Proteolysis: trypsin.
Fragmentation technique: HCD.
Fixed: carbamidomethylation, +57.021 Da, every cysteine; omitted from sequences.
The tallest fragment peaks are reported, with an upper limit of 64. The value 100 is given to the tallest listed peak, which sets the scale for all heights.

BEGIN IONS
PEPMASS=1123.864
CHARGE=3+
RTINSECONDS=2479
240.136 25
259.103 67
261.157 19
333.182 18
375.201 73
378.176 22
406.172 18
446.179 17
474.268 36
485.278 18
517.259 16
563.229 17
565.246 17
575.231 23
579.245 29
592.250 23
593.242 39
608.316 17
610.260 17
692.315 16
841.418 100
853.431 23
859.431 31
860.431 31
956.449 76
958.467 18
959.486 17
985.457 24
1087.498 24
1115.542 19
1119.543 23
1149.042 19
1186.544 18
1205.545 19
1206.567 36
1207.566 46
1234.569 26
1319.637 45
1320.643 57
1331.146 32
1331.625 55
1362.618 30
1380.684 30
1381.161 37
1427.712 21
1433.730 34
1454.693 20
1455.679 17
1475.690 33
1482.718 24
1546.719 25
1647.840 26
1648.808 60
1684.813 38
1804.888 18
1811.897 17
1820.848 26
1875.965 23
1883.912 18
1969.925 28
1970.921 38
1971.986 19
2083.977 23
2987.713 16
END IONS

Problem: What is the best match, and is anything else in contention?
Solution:
1. NSGFGFVSYDNVISAQHAIQFMN(+0.98)GYFVNNK (prob. 99%)

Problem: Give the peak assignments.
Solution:
y7 841.42
y8 956.45
y3 375.20
b3 259.10
b22 2+ 1207.57
b6-NH3 593.24
y17 13C 1970.92
y4 474.27
y12 1475.69
y23 2+ 1331.15
y24 2+ 1380.68
y11 1362.62
y17 1969.93
y10 1234.57
y13 1546.72
y26 2+ 1482.72
y17 2+ 985.46
y9 1087.50
b6-H2O 592.25
a4 378.18
y2 261.16
b4 406.17
b6 610.26
b7-NH3 692.32

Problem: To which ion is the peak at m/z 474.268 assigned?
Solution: At m/z 474.268: y4, corresponding to the last 4 residues (VNNK), charge 1+.

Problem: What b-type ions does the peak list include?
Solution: b3, b4, b6 and b22.